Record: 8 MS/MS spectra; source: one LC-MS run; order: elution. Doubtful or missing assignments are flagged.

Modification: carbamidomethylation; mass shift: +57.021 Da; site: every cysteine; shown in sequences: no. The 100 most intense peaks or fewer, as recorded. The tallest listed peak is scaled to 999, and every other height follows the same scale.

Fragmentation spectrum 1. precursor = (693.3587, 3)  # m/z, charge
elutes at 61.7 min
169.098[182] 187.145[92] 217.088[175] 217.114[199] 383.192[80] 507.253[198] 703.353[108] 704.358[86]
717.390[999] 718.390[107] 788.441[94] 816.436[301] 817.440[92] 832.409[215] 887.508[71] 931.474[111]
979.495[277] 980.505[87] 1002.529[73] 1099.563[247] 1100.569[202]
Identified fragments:
mz,ion
507.253,y5
717.390,y7 +PL
832.409,y8 +D
931.474,y9 +V
1002.529,y10 +A
1099.563,y11 +P
703.353,b6
816.436,b7 +I
979.495,b8 +Y
788.441,a7
169.098,int(PA)
383.192,int(PAVD)
704.358,b6 isotope
718.390,y7 isotope
817.440,b7 isotope
980.505,b8 isotope
1100.569,y11 isotope
Putative peptide: RLTQM(ox)GIYPAVDPLASSSR
Match probability: 90%
Mods: oxidation on M5; Backbone bonds with an ion: 8 of 18

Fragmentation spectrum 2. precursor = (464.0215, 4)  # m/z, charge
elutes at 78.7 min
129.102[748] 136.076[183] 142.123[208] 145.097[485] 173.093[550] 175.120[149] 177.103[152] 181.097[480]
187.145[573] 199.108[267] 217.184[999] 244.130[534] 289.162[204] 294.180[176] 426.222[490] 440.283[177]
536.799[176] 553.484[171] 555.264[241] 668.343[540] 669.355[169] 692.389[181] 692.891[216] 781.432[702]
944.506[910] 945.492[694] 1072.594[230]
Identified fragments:
mz,ion
175.120,y1 +R
289.162,y3 +GG
426.222,y4 +H
555.264,y5 +E
668.343,y6 +I
781.432,y7 +I
1072.594,y9 +KY
536.799,y9++
692.389,y12++ +PTI
187.145,a2
145.097,int(TA-CO)
173.093,int(TA)
181.097,int(PT-H2O)
199.108,int(PT)
244.130,int(TAA)
136.076,Y immonium
692.891,y12++ isotope
Putative peptide: ITAALPTIKYIIEHGGR
Match probability: 99%
Mods: none; Backbone bonds with an ion: 8 of 16

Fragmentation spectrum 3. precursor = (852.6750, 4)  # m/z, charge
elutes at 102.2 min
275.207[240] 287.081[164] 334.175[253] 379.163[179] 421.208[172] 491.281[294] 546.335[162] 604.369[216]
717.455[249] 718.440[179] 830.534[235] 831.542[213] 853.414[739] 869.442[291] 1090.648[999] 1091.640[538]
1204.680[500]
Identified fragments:
mz,ion
275.207,y2 +KK
491.281,y4 +TD
604.369,y5 +I
717.455,y6 +L
830.534,y7 +L
1090.648,y9 +PY
1204.680,y10 +N
334.175,b3 +GYL
421.208,b4 +S
379.163,int(SQY)
831.542,y7 isotope
Putative peptide: GYLSQYM(ox)VTDNEKMVADLENPYLLITDKK
Match probability: 45%
Other possibilities: GYLSQYMVTDNEKM(ox)VADLENPYLLITDKK (confidence 45%)
The fragments leave the site open.

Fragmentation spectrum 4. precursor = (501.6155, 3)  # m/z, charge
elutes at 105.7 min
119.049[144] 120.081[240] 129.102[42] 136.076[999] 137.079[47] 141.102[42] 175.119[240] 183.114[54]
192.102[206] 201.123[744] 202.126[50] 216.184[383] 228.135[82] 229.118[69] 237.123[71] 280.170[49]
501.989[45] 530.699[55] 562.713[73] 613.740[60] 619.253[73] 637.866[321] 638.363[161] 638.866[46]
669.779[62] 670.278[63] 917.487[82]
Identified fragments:
mz,ion
175.119,y1 +R
280.170,y4++ +LRD
637.866,y11++
229.118,b2 +DL
917.487,y7-NH3
201.123,a2
228.135,int(LGG)
120.081,F immonium
202.126,a2 isotope
638.363,y11++ isotope
638.866,y11++ 2nd isotope
Putative peptide: DLGGLIFIDLRDR
Match probability: 90%
Mods: none; Backbone bonds with an ion: 3 of 12

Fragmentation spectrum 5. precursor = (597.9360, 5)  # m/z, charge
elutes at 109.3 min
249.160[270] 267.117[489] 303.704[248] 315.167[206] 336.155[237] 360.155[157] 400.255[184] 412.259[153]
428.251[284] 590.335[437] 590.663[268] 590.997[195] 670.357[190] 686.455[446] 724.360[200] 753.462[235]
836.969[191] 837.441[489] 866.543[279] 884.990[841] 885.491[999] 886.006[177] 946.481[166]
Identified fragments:
mz,ion
686.455,y6
412.259,y7++ +H
884.990,y16++
590.335,y16+++
315.167,b3 +LSN
428.251,b4 +L
400.255,a4
336.155,int(TAY)
885.491,y16++ isotope
Putative peptide: LSNLIEVTAYIPGIGHNLQEHSVVLIR
Match probability: 60%

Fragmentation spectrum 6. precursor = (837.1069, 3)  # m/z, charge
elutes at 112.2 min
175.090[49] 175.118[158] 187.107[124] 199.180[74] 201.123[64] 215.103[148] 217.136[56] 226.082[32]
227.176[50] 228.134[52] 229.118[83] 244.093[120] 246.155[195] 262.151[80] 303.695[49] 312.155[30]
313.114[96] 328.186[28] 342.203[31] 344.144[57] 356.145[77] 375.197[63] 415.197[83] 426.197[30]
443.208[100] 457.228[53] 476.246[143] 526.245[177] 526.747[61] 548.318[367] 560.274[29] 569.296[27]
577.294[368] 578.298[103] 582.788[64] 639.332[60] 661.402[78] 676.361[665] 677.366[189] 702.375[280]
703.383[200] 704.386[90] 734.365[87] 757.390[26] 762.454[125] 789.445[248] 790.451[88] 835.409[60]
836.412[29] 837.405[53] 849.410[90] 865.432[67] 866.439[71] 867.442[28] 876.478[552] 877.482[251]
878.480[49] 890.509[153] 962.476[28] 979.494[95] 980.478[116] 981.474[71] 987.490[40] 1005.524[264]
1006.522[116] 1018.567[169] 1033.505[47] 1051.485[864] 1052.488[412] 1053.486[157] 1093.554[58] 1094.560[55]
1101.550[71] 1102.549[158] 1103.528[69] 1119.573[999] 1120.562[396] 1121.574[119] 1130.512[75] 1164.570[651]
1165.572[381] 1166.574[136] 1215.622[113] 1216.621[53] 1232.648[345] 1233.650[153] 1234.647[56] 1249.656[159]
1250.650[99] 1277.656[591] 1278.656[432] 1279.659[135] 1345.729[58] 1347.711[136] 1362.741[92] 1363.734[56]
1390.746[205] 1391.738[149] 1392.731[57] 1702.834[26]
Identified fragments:
mz,ion
175.118,y1 +R
246.155,y2 +A
375.197,y3 +E
476.246,y4 +T
577.294,y5 +T
676.361,y6 +V
789.445,y7 +I
876.478,y8 +S
1005.524,y9 +E
1232.648,y11 +IN
1345.729,y12 +L
734.365,b6
835.409,b7 +T
1051.485,b9 +TD
526.245,b9++
1164.570,b10 +L
582.788,b10++
1277.656,b11 +L
639.332,b11++
1390.746,b12 +I
1101.550,y10-H2O
1215.622,y11-NH3
1702.834,b15-H2O
175.090,a2
1249.656,a11
1362.741,a12
199.180,int(LL-CO)
201.123,int(SI)
226.082,int(NE-H2O)
227.176,int(LL)
228.134,int(IN)
229.118,int(DL)
244.093,int(NE)
342.203,int(DLL)
526.747,b9++ isotope
578.298,y5 isotope
677.366,y6 isotope
790.451,y7 isotope
836.412,b7 isotope
877.482,y8 isotope
878.480,y8 2nd isotope
1006.522,y9 isotope
1052.488,b9 isotope
1053.486,b9 2nd isotope
1165.572,b10 isotope
1166.574,b10 2nd isotope
1216.621,y11-NH3 isotope
1233.650,y11 isotope
1234.647,y11 2nd isotope
1250.650,a11 isotope
1278.656,b11 isotope
1279.659,b11 2nd isotope
1363.734,a12 isotope
1391.738,b12 isotope
1392.731,b12 2nd isotope
Putative peptide: AMFRDLTTDLLINESIVTTEAR
Match probability: 99%
Mods: none; Backbone bonds with an ion: 15 of 21

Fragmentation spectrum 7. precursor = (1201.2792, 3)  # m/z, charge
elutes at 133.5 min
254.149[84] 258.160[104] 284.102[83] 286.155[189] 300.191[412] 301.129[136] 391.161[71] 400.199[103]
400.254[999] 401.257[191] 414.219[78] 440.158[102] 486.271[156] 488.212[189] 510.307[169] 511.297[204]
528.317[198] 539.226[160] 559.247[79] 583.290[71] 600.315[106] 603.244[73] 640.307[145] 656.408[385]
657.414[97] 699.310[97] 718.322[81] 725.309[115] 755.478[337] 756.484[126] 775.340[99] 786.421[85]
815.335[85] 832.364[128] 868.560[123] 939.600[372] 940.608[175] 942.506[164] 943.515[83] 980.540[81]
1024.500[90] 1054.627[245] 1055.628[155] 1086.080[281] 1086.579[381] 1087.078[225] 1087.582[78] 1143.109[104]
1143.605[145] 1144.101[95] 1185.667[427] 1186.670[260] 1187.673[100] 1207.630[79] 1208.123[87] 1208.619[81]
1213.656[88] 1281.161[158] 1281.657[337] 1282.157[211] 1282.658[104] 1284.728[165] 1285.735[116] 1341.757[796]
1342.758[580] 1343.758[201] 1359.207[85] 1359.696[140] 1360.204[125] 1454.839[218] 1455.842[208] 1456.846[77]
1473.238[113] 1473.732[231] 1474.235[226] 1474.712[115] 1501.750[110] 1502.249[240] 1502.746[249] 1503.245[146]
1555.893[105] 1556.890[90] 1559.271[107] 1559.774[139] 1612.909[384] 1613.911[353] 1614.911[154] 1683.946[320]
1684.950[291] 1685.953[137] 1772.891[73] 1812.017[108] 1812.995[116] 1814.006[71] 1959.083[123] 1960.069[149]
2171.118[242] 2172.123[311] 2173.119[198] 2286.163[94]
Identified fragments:
mz,ion
400.254,y4
528.317,y5 +Q
656.408,y6 +K
755.478,y7 +V
868.560,y8 +I
939.600,y9 +A
1054.627,y10 +D
1185.667,y11 +M
1284.728,y12 +V
1341.757,y13 +G
1454.839,y14 +I
1555.893,y15 +T
1612.909,y16 +G
1683.946,y17 +A
1812.017,y18 +Q
1959.083,y19 +F
2171.118,y21 +PD
1086.080,y21++
1143.109,y22++ +N
1207.630,y23++ +E
1281.161,y24++ +F
1359.207,y26++ +GV
1473.238,y28++ +PM
1501.750,y29++ +G
300.191,b3 +TVV
486.271,b4 +W
600.315,b5 +N
511.297,y5-NH3
583.290,b5-NH3
640.307,b6-NH3
1024.500,b10-NH3
254.149,int(PGV)
258.160,int(VW-CO)
286.155,int(VW)
301.129,int(WN)
391.161,int(FEN)
400.199,int(VWN)
488.212,int(FENP)
559.247,int(PDFQA)
401.257,y4 isotope
657.414,y6 isotope
756.484,y7 isotope
940.608,y9 isotope
1055.628,y10 isotope
1086.579,y21++ isotope
1087.078,y21++ 2nd isotope
1087.582,y21++ 3rd isotope
1143.605,y22++ isotope
1144.101,y22++ 2nd isotope
1186.670,y11 isotope
1187.673,y11 2nd isotope
1208.123,y23++ isotope
1208.619,y23++ 2nd isotope
1281.657,y24++ isotope
1282.157,y24++ 2nd isotope
1282.658,y24++ 3rd isotope
1285.735,y12 isotope
1342.758,y13 isotope
1343.758,y13 2nd isotope
1455.842,y14 isotope
1456.846,y14 2nd isotope
1473.732,y28++ isotope
1474.235,y28++ 2nd isotope
1502.249,y29++ isotope
1502.746,y29++ 2nd isotope
1503.245,y29++ 3rd isotope
1556.890,y15 isotope
1613.911,y16 isotope
1614.911,y16 2nd isotope
1684.950,y17 isotope
1685.953,y17 2nd isotope
2172.123,y21 isotope
2173.119,y21 2nd isotope
Putative peptide: TVVWNGPMGVFENPDFQAGTIGVMDAIVKQPGVK
Match probability: 99%
Mods: none; Backbone bonds with an ion: 25 of 33

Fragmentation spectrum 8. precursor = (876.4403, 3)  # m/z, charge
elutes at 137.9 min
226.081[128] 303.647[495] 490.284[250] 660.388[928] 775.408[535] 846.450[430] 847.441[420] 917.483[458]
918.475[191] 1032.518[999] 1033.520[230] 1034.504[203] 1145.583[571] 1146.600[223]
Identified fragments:
mz,ion
490.284,y4
660.388,y6 +GI
775.408,y7 +D
846.450,y8 +A
917.483,y9 +A
1032.518,y10 +D
1145.583,y11 +I
1033.520,y10 isotope
Putative peptide: IENQQGIDNIDEIIDAADGIMIAR
Match probability: 90%
Mods: none; Backbone bonds with an ion: 7 of 23

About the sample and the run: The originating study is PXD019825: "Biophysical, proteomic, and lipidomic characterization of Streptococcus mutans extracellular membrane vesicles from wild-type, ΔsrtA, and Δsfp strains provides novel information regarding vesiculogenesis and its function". Biological source: Streptococcus mutans serotype C. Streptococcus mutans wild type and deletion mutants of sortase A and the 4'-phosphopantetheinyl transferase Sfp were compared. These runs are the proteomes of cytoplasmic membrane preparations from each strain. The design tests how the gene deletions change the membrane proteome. Bligh and Dyer protein extraction, trypsin/Lys-C digestion, nanoLC on C18 with a 260 min gradient, Q Exactive HF Orbitrap, label-free, data-dependent acquisition. Conditions of this sample: material: cytoplasmic membrane; medium: Terleckyj defined medium; genotype: sfp deletion. Digested with trypsin. Note that the instrument was Q Exactive HF.